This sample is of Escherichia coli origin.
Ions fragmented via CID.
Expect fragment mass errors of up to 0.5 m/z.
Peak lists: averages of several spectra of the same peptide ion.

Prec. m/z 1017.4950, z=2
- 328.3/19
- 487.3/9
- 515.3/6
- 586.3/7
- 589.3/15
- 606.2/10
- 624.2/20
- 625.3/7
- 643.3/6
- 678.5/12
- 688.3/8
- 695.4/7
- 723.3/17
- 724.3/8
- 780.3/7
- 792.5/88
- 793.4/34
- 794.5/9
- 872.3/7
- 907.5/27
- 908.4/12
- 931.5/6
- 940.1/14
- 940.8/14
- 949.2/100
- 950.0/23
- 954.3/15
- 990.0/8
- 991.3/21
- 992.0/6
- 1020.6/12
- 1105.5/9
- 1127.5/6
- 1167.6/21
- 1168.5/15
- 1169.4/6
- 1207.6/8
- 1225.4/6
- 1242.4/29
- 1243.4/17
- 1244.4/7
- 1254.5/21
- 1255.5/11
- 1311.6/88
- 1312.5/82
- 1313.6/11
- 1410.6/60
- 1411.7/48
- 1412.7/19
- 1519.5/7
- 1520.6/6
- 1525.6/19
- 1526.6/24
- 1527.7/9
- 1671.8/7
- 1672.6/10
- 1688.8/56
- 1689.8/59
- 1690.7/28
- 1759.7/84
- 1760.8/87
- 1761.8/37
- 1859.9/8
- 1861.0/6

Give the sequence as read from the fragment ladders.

The precursor ion at m/z 1017.4950 carries charge 2+, so its neutral mass is 2032.975 Da.

Starting from water plus a proton (19.018), the y series reads from the C-terminus:
y(n) 515.3: +496.3 = an unassigned stretch
y(n) 678.5: +163.2 = Y
y(n) 792.5: +114.0 = N
y(n) 907.5: +115.0 = D
y(n) 1020.6: +113.1 = L/I
y(n) 1167.6: +147.0 = F
y(n) 1254.5: +86.9 = S
y(n) 1311.6: +57.1 = G
y(n) 1410.6: +99.0 = V
y(n) 1525.6: +115.0 = D
y(n) 1688.8: +163.2 = Y
y(n) 1759.7: +70.9 = A
Going from the last y ion to the whole peptide (MH+): 274.3 = tentatively H + H

b fragments, read from the N-terminus, starting with one proton (1.007):
b(n) 624.2: +623.2 = an unassigned stretch
b(n) 723.3: +99.1 = V
b(n) 780.3: +57.0 = G
b(n) 1127.5: +347.2 = an unassigned stretch
b(n) 1242.4: +114.9 = D
b(n) 1519.5: +277.1 = perhaps N + Y (order unknown)
b(n) 1859.9: +340.4 = an unassigned stretch
Gap between the last b ion and the whole peptide (MH+, less water): 156.1 = R

Partial sequence: {274.3}AYDVGSFLDNY{340.4}R. I and L are not distinguished.

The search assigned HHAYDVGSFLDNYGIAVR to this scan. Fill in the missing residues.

274.3: HH, 274.118 by calculation
340.4: GIAV, 340.211 by calculation
Calculated mass 2032.976 Da; observed 2032.975 Da.

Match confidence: 0.99
Fragment ions:
515.3	y5
678.5	y6
792.5	y7
907.5	y8
1020.6	y9
1167.6	y10
1254.5	y11
1311.6	y12
1410.6	y13
1525.6	y14
1688.8	y15
1759.7	y16
949.2	y17++
624.2	b5
723.3	b6
780.3	b7
1127.5	b10
1242.4	b11
1519.5	b13
1859.9	b17
940.1	y17-H2O++
606.2	b5-H2O
1225.4	b11-NH3
1672.6	b15-NH3
695.4	a6
328.3	b3-H2O or y3-NH3
625.3	b5 13C
724.3	b6 13C
793.4	y7 13C
908.4	y8 13C
1168.5	y10 13C
1243.4	b11 13C
1255.5	y11 13C
1312.5	y12 13C
1411.7	y13 13C
1520.6	b13 13C
1861.0	b17 13C